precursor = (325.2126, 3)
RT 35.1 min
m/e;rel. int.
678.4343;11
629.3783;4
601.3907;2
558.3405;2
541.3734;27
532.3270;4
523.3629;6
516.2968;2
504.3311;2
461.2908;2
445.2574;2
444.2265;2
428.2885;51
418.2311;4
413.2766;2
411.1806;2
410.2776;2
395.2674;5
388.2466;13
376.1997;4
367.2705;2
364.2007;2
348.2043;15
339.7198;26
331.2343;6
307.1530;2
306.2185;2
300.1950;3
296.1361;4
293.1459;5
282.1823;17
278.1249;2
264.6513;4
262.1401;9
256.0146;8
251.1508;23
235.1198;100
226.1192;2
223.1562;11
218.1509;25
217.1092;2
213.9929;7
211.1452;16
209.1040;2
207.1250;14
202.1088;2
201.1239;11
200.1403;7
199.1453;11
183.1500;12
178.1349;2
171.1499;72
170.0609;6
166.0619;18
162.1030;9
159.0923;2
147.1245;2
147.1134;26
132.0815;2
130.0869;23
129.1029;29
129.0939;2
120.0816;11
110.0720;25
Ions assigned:
235.12  PH internal
171.15  a2
428.29  y4
129.10  y1-H2O
541.37  y5
147.11  y1
339.72  y6^2
110.07  imm(H)
218.15  y2
251.15  HL internal
130.09  y1-NH3
282.18  PLA internal
211.15  LP internal
348.20  PHL internal
207.13  PH-CO internal
388.25  y7^2
183.15  LP-CO internal
678.43  y6
223.16  HL-CO internal
201.12  y2-NH3
199.15  b2
200.14  y2-H2O
331.23  y3
395.27  LPLA internal
629.38  PHLPLA internal
410.28  y4-H2O
461.29  HLPL internal
445.26  PHLP internal
558.34  PHLPL internal
Match: VVPHLPLAK
Confidence in the match: almost certain
Competing matches: none in contention
Calculated monoisotopic mass: 972.6120 Da | Precursor error: +4.0 ppm | Share of listed intensity explained: 81% | Source protein: Zinc finger ZZ-type and EF-hand domain-containing protein 1 (ZZEF1, O43149) | Position in protein: 2818-2826 | Species: Homo sapiens | Residues whose order the peaks leave open: none

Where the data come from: Taxon: Homo sapiens. enzyme=trypsin. Fragmentation mode: HCD.